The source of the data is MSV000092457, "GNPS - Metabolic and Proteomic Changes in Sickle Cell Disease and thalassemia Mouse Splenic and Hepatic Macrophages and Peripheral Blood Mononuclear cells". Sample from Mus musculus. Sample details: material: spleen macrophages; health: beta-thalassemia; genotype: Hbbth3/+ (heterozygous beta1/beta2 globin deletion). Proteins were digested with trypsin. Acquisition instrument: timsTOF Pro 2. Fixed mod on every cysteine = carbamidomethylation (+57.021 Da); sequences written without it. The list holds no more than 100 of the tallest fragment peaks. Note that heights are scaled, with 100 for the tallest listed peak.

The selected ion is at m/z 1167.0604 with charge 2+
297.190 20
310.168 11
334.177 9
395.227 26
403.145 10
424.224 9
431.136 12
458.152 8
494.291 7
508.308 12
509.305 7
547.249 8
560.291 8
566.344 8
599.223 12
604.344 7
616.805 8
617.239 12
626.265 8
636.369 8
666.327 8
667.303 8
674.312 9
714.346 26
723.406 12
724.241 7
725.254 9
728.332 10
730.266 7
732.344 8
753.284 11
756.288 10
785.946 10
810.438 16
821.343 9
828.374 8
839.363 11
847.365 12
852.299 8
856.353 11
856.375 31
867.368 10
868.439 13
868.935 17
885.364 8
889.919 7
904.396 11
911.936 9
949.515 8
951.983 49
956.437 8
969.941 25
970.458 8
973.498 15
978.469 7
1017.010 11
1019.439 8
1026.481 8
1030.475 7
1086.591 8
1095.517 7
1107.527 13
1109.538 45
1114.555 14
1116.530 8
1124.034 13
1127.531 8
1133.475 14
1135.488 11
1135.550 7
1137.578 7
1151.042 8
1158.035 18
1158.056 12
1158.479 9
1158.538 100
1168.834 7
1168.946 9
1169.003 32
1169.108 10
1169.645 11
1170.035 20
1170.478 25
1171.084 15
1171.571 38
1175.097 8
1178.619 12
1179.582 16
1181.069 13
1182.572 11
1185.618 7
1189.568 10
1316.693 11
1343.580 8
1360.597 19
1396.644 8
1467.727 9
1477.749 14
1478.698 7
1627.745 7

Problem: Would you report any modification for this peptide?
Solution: No modification to report.

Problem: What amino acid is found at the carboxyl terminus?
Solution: Lysine, i.e. K.

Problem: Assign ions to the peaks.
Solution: y3 at 395.227 | y4 at 508.308 | y6 at 723.406 | y7 at 810.438 | y8 at 973.498 | y9 at 1086.591 | y12 at 1477.749 | y16++ at 951.983 | y19++ at 1109.538 | b4 at 431.136 | b6 at 599.223 | b8 at 856.375 | b9 at 1019.439 | b10 at 1133.475 | b12 at 1360.597 | b17++ at 969.941 | y5-H2O at 604.344 | b12-NH3 at 1343.580 | b15-H2O++ at 847.365 | b16-H2O++ at 904.396 | a4 at 403.145 | a8 at 828.374 | parent-H2O++ at 1158.035 | parent-NH3++ at 1158.538 | internal PAK at 297.190

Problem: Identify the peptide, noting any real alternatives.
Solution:
- DGEEPAKEYNNIYSTNIFTK	firm

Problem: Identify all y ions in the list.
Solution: y3, y4, y6, y7, y8, y9, y12, y16 and y19.

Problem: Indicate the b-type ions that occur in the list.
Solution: b4, b6, b8, b9, b10, b12 and b17.

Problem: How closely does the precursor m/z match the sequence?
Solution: Theoretical m/z 1167.0502; mass error +8.7 ppm.

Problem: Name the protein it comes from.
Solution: Arylsulfatase B (Arsb, P50429), residues 199 to 218.